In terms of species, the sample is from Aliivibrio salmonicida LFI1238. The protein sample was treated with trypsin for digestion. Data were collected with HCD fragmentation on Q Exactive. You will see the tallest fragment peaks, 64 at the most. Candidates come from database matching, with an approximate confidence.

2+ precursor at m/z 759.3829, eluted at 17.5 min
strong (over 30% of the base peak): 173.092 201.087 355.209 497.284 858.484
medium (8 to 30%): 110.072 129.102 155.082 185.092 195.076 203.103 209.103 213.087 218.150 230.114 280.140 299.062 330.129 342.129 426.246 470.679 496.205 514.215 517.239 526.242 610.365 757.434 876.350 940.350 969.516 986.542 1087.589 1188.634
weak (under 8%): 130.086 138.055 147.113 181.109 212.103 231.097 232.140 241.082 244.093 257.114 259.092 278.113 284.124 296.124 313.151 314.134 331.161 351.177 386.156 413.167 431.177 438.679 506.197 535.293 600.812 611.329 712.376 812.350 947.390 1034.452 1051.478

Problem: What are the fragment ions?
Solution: y1 +K = 147.113 | y2 +A = 218.150 | y3 +H = 355.209 | y4 +A = 426.246 | y5 +A = 497.284 | y6 +I = 610.365 | y7 +F = 757.434 | y8 +T = 858.484 | y9 +Q = 986.542 | y10 +T = 1087.589 | y11 +T = 1188.634 | b2 +AE = 201.087 | b3 +E = 330.129 | b4 +T = 431.177 | y1-H2O = 129.102 | y1-NH3 = 130.086 | y9-NH3 = 969.516 | y10-H2O^2 = 535.293 | b4-H2O = 413.167 | b5-H2O = 514.215 | a2 = 173.092 | int. AH-CO = 181.109 | int. TT-H2O = 185.092 | int. TT = 203.103 | int. AH = 209.103 | int. TQ-H2O = 212.103 | int. ET-H2O = 213.087 | int. TQ = 230.114 | int. ET = 231.097 | int. EE-H2O = 241.082 | int. EE = 259.092 | int. AAH = 280.140 | int. TTQ-H2O = 313.151 | int. TTQ = 331.161 | int. AAHA = 351.177 | Imm-H = 110.072

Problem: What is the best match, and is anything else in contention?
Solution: AEETTQTFIAAHAK
Certainty: almost certain, 99%

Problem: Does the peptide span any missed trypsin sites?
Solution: No missed cleavages.

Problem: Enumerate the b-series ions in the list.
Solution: b2, b3 and b4.